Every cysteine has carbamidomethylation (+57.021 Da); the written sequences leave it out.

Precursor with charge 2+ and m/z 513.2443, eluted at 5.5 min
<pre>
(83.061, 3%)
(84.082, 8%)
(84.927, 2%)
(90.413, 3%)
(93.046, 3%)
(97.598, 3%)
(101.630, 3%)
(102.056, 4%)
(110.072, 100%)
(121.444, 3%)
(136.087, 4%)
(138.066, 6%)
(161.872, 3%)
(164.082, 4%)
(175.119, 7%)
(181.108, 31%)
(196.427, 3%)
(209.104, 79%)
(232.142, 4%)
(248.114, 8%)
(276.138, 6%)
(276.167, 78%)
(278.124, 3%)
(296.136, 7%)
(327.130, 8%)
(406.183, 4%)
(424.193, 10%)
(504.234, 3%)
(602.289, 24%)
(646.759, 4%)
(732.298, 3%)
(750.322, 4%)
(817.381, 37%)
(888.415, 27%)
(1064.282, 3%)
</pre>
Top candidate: HASQPGGDTR 0.99
Precursor mass error: +5.3 ppm | Bonds covered: 6 of 9 | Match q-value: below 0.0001 | Residues the ladder does not order: P5-D8
Assignments: 110.072 = imm(H), 175.119 = y(1), 181.108 = a(2), 209.104 = b(2), 276.167 = y(2), 278.124 = b(3)-H2O, 296.136 = b(3), 327.130 = int(PGGD), 406.183 = b(4)-H2O, 424.193 = b(4), 504.234 = prec-H2O++, 602.289 = y(6), 750.322 = b(8), 817.381 = y(8), 888.415 = y(9)

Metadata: The protease used was trypsin. Ions fragmented via HCD.